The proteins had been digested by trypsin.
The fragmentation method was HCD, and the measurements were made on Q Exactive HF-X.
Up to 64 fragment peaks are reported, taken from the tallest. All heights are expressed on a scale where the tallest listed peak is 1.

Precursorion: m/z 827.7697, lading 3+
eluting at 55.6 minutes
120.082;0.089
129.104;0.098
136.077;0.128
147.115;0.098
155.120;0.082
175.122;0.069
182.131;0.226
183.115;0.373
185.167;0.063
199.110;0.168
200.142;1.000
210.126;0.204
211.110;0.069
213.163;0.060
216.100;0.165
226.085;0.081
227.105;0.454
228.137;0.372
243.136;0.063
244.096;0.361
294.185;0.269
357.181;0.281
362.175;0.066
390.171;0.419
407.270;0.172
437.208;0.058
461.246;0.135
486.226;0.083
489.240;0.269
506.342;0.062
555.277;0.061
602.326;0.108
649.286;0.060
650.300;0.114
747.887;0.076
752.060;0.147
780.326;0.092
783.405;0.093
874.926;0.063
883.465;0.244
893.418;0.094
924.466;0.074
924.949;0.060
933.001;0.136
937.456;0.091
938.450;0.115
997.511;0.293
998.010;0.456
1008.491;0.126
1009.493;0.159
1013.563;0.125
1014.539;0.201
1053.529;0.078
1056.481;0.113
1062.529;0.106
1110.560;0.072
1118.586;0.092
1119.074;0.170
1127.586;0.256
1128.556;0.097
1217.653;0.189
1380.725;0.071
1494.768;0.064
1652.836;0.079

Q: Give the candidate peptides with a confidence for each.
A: QVPEYVLSANYGFGGHNAAVIFK
Estimated probability: 0.98

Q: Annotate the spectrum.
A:
Imm-F	120.082
y1-H2O	129.104
Imm-Y	136.077
y1	147.115
int(VL-CO)	185.167
int(PE-CO)	199.110
a2	200.142
b2-H2O	210.126
b2-NH3	211.110
int(VL)	213.163
int(PE)	227.105
b2	228.137
y2	294.185
int(PEY)	390.171
y3	407.270
b4-NH3	437.208
int(VPEY)	489.240
y4	506.342
int(PEYVL)	602.326
y14^2+	747.887
y21^3+	752.060
y15^2+	783.405
y17^2+	883.465
y18^2+	933.001
y10	1013.563
y19^2+	1014.539
y21-H2O^2+	1118.586
y21-NH3^2+	1119.074
y21^2+	1127.586
y12	1217.653
y13	1380.725
y14	1494.768
y16	1652.836
Another precursor seems to contribute: NELEPLASVDKNIYLMDETER, 3+, precursor 827.08. Ions: y1 175.122, b2 244.096, b3 357.181, b4 486.226, y5 649.286, y6 780.326, y7 893.418, y8 1056.481